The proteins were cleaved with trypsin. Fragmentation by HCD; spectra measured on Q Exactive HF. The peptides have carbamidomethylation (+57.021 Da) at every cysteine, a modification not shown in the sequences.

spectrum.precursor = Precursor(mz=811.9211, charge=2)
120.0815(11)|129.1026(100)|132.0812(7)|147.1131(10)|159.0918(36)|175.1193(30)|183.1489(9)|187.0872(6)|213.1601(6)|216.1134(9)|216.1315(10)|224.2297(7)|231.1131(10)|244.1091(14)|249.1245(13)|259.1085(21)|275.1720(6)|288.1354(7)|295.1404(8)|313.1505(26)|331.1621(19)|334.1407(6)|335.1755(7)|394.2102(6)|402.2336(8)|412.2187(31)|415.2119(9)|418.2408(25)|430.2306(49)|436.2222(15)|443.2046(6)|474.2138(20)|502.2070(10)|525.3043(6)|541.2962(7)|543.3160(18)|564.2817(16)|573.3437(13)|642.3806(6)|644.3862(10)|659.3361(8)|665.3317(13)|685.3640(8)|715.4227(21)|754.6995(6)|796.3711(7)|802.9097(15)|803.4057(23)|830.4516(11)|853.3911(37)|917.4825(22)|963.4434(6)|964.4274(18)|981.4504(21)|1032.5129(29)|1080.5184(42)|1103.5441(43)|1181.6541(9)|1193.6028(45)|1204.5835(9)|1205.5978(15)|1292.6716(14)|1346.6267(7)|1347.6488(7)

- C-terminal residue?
  Lysine (K)

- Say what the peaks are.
  147.11: y1 +K, 335.18: y3 +GM, 436.22: y4 +T, 564.28: y6 +GA, 665.33: y7 +T, 796.37: y8 +M, 853.39: y9 +G, 981.45: y10 +Q, 1080.52: y11 +V, 1193.60: y12 +I, 1292.67: y13 +V, 331.16: b3 +DSK, 430.23: b4 +V, 543.32: b5 +I, 642.38: b6 +V, 129.10: y1-H2O, 963.44: y10-H2O, 964.43: y10-NH3, 313.15: b3-H2O, 412.22: b4-H2O, 525.30: b5-H2O, 402.23: a4, 802.91: parent-H2O++, 803.41: parent-NH3++, 213.16: int VI

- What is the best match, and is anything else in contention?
  DSKVIVQGMTGATGMK
Probability correct: 99%

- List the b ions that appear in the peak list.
  b3, b4, b5 and b6.

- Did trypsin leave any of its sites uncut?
  1 missed: after K3.

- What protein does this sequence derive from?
  Succinate--CoA ligase [ADP-forming] subunit alpha (sucD, A0ABY6IDA1), residues 8 to 23.

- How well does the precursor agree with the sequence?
  The computed m/z is 811.9157; the error is therefore +6.7 ppm.